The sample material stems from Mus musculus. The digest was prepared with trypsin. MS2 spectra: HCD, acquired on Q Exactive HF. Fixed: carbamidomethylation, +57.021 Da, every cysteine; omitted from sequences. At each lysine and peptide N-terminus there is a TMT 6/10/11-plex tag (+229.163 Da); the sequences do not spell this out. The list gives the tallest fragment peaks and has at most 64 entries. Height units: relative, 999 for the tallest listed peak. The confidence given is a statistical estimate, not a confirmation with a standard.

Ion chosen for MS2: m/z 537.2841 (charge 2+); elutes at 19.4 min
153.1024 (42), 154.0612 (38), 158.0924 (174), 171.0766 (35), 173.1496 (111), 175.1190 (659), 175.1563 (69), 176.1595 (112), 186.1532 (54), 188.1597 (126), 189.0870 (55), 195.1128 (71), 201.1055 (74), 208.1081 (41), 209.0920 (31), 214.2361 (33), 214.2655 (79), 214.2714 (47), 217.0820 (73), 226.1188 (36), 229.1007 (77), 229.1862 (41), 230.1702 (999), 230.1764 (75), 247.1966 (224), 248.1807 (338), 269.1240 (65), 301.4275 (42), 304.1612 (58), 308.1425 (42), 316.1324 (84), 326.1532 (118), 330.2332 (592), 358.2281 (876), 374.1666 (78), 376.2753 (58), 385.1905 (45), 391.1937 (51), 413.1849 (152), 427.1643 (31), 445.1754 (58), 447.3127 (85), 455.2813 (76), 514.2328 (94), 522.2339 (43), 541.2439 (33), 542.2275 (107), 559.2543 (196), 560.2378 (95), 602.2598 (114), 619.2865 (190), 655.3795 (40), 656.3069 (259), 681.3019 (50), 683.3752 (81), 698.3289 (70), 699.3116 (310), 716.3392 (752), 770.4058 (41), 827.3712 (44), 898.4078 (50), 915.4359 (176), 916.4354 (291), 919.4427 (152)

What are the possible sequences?
QPPMSER, firm, 99%

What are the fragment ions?
y1: 175.1190
y2: 304.1612
y3: 391.1937
y4: 522.2339
y5: 619.2865
y6: 716.3392
b1: 358.2281
b2: 455.2813
b4: 683.3752
b5: 770.4058
y1-NH3: 158.0924
y3-NH3: 374.1666
y5-NH3: 602.2598
y6-H2O: 698.3289
y6-NH3: 699.3116
a1: 330.2332
a4: 655.3795
SE-CO internal: 189.0870
PP internal: 195.1128
PM-CO internal: 201.1055
SE internal: 217.0820
PM internal: 229.1007
PMS internal: 316.1324
PPM internal: 326.1532
PPMS internal: 413.1849
PMSE internal: 445.1754
PPMSE internal: 542.2275
intact tag: 230.1702

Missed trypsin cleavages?
Missed cleavages: none.

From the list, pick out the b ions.
b1, b2, b4 and b5.

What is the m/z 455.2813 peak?
The peak at m/z 455.2813 belongs to b2, i.e. the first 2 residues (QP), charge 1+.